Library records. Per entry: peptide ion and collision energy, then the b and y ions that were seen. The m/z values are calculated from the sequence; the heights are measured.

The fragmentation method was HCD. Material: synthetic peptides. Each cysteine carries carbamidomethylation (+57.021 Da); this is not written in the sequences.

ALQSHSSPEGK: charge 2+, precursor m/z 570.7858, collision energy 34
147.113;68 y1+
185.128;2 b2+
204.134;100 y2+
333.177;13 y3+
371.180;22 y7++
414.696;19 y8++
430.230;65 y4+
478.725;9 y9++
517.262;32 y5+
535.267;7 y10++
604.294;64 y6+
741.353;47 y7+
828.385;74 y8+
956.443;13 y9+

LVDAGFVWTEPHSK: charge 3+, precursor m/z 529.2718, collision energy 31
147.113;19 y1+
213.160;26 b2+
234.145;20 y2+
234.632;4 y4++
328.187;4 b3+
349.677;4 y6++
371.204;9 y3+
399.224;4 b4+
442.717;8 y7++
456.245;8 b5+
468.257;100 y4+
492.251;2 y8++
597.299;10 y5+
603.314;12 b6+
629.814;3 y11++
687.328;3 y12++
698.347;69 y6+
702.382;2 b7+
884.426;94 y7+
983.495;39 y8+
1130.563;2 y9+
1187.584;1 y10+
1215.604;1 b11+
1258.621;2 y11+

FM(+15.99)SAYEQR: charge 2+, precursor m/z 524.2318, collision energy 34
175.119;10 y1+
295.111;10 b2+
298.145;1 y4++
303.178;18 y2+
377.180;1 y6++
382.143;3 b3+
432.220;8 y3+
450.698;1 y7++
453.180;1 b4+
595.283;21 y4+
666.321;19 y5+
753.353;100 y6+
900.388;6 y7+

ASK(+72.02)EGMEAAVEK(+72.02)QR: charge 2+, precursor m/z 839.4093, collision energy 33
175.119;27 y1+
303.178;15 y2+
359.193;13 b3+
488.235;7 b4+
503.294;26 y3+
545.257;5 b5+
632.336;41 y4+
731.405;27 y5+
802.442;50 y6+
873.479;59 y7+
876.377;3 b8+
1002.521;61 y8+
1133.562;21 y9+
1190.583;100 y10+
1319.626;49 y11+

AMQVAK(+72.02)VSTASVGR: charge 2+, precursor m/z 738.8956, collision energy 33
175.119;7 y1+
203.085;15 b2+
232.140;10 y2+
331.143;43 b3+
331.209;3 y3+
418.241;10 y4+
430.212;13 b4+
488.775;2 y9++
489.278;7 y5+
501.249;8 b5+
590.326;11 y6+
677.358;66 y7+
701.365;8 b6+
776.426;62 y8+
800.433;2 b7+
976.542;57 y9+
1047.579;100 y10+
1146.648;42 y11+
1274.706;8 y12+

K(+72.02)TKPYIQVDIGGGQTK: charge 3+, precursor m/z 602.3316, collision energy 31
147.113;10 y1+
245.635;1 y5++
248.160;11 y2+
302.171;9 b2+
330.687;6 y7++
345.695;3 b5++
376.219;4 y3+
402.237;12 b6++
430.266;6 b3+
433.241;5 y4+
437.735;1 y9++
466.266;32 b7++
490.262;14 y5+
515.800;3 b8++
547.283;100 y6+
573.314;9 b9++
658.366;5 b11++
660.367;44 y7+
686.877;1 b12++
690.382;21 b5+
752.412;1 y14++
775.394;61 y8+
803.466;27 b6+
874.463;31 y9+
931.525;15 b7+
1002.521;8 y10+
1030.593;2 b8+
1115.605;1 y11+
1145.620;12 b9+
1375.722;1 y13+
1429.769;1 b13+